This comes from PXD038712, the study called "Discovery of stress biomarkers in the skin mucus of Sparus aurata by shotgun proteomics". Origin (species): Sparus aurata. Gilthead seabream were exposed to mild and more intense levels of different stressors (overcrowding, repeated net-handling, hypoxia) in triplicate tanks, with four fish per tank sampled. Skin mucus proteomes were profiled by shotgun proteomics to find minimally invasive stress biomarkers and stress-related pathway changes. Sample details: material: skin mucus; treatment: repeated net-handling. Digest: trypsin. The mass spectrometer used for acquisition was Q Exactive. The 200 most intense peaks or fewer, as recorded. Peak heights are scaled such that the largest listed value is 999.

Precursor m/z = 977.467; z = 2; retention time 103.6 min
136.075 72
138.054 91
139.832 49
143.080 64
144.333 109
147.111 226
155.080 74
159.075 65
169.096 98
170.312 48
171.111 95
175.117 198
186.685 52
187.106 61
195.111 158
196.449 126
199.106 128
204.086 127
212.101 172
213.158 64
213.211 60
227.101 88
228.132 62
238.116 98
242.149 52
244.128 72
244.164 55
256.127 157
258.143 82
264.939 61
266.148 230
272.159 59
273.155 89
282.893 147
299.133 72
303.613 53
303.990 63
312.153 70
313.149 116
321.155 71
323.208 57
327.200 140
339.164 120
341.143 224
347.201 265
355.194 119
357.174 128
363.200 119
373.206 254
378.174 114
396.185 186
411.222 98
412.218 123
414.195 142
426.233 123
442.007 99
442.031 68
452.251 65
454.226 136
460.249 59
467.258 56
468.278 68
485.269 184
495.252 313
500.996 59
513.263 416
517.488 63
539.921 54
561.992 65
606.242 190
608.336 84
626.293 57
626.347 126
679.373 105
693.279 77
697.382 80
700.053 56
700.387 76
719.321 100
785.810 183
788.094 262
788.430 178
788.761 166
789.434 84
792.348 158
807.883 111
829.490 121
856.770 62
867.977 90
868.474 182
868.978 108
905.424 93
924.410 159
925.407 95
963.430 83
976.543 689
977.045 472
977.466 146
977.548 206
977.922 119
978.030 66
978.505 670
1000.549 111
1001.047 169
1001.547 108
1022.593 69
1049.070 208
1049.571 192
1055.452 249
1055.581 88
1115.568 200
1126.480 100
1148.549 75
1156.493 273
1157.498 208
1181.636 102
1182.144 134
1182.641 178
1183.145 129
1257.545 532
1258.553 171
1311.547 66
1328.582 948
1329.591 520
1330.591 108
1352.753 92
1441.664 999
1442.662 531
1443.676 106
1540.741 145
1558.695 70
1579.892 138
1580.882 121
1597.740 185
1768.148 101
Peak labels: 155.080 -> GP internal, 159.075 -> b2, 171.111 -> PT-CO internal, 175.117 -> y1, 199.106 -> PT internal, 213.158 -> VI internal, 228.132 -> a3, 238.116 -> b3-H2O, 256.127 -> b3, 258.143 -> TGV internal, 313.149 -> GPTG internal, 339.164 -> b4-H2O, 347.201 -> y3, 355.194 -> PTGV internal, 357.174 -> b4, 396.185 -> b5-H2O, 414.195 -> b5, 468.278 -> PTGVI internal, 485.269 -> a6, 495.252 -> b6-H2O, 513.263 -> b6, 608.336 -> b7-H2O, 626.347 -> b7, 679.373 -> b8-H2O, 697.382 -> b8, 924.410 -> y8, 925.407 -> y8 isotope, 977.466 -> precursor²⁺, 1055.452 -> y9, 1156.493 -> y10, 1157.498 -> y10 isotope, 1257.545 -> y11, 1258.553 -> y11 isotope, 1311.547 -> y12-NH3, 1328.582 -> y12, 1329.591 -> y12 isotope, 1330.591 -> y12 2nd isotope, 1441.664 -> y13, 1442.662 -> y13 isotope, 1443.676 -> y13 2nd isotope, 1540.741 -> y14, 1597.740 -> y15
Suggested sequence: TGPTGVIATTMNNSFDTAR - 0.99
Elemental formula: C81H132N24O30S
Calculated monoisotopic mass: 1952.9262 Da
Cleavages seen: 12 of 18
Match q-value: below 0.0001
Observed mass: 1952.919 Da
Stretches of unproven order: T1-G2, N12-D16, T17-A18